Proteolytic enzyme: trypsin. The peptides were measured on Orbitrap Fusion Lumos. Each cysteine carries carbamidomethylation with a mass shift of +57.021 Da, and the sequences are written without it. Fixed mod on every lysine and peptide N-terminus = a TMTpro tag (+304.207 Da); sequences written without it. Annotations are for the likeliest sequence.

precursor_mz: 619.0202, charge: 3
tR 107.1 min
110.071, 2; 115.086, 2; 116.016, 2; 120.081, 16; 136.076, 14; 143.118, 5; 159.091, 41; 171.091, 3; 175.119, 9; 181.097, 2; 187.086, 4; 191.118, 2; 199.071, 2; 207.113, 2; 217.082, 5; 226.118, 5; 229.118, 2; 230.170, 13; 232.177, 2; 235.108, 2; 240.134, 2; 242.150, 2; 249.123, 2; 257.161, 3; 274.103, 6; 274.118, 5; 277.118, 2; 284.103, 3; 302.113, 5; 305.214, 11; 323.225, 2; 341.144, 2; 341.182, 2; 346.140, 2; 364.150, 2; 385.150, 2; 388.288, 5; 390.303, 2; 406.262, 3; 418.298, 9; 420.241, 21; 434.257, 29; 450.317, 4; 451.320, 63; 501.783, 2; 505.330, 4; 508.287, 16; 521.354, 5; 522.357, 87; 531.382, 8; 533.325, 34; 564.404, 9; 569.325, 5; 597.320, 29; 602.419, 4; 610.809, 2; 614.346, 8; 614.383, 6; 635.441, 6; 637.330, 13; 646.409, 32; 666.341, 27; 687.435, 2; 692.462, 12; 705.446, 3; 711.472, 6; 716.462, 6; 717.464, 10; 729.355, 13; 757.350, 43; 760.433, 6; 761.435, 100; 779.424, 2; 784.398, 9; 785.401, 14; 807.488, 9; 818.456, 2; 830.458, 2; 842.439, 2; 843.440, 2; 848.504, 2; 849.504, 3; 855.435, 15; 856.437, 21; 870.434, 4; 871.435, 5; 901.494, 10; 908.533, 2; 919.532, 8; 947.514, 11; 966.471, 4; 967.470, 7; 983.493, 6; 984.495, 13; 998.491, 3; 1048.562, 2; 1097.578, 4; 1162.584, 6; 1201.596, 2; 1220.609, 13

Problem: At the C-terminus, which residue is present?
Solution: Lysine, K.

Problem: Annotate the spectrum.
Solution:
m/z 451.320: y1+ +K
m/z 522.357: y2+ +A
m/z 635.441: y3+ +I
m/z 692.462: y4+ +G
m/z 807.488: y5+ +D
m/z 908.533: y6+ +T
m/z 420.241: b1+ +D
m/z 533.325: b2+ +L
m/z 646.409: b3+ +I
m/z 761.435: b4+ +D
m/z 947.514: b5+ +W
m/z 1048.562: b6+ +T
m/z 1220.609: b8+ +DG
m/z 505.330: a2+
m/z 199.071: internal TD-H2O
m/z 217.082: internal TD
m/z 229.118: internal ID
m/z 242.150: internal GIA
m/z 274.103: internal TDG
m/z 274.118: internal DW-CO
m/z 302.113: internal DW
m/z 159.091: Imm-W
m/z 305.214: intact tag

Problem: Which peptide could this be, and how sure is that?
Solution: DLIDWTDGIAK - 99%
Looks chimeric with: EYCIQAFESFVR, 3+, precursor 618.31. Ions: y1+ 175.119, y4+ 508.287, b2+ 597.320, y5+ 637.330, b3+ 757.350, y6+ 784.398, y7+ 855.435, b4+ 870.434, y8+ 983.493, b5+ 998.491